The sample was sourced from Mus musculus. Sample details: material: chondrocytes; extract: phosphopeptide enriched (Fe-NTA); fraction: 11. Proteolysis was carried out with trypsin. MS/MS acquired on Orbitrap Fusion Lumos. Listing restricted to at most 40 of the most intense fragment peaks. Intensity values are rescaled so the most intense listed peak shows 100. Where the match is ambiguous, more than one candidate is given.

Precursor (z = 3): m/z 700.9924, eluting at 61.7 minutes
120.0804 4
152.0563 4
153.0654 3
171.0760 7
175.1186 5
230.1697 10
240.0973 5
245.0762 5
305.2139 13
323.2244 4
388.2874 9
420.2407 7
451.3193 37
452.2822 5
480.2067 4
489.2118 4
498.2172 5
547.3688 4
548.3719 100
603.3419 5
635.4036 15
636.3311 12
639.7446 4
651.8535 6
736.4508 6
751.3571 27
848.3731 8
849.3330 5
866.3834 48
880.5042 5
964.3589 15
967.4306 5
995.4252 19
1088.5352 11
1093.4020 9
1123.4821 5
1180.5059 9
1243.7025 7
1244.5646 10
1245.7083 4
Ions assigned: 451.3193 = y1, 548.3719 = y2, 635.4036 = y3, 736.4508 = y4, 880.5042 = y6, 452.2822 = b1, 849.3330 = b4, 964.3589 = b5, 1093.4020 = b6, 636.3311 = b3-H3PO4, 751.3571 = b4-H3PO4, 866.3834 = b5-H3PO4, 995.4252 = b6-H3PO4, 1123.4821 = b7-H3PO4, 1180.5059 = b8-H3PO4, 245.0762 = internal-DE, 120.0804 = immonium F, 305.2139 = tag ion
Proposed sequence: (+304.21)-FS(+79.97)DDDEQGSTSPK(+304.21), probability 99%
Chemical formula: C73[13C]14H136N17[15N]4O36P
Theoretical neutral mass: 2099.9546 Da
Bond coverage: 9 of 12
Termini: one end was not made by the enzyme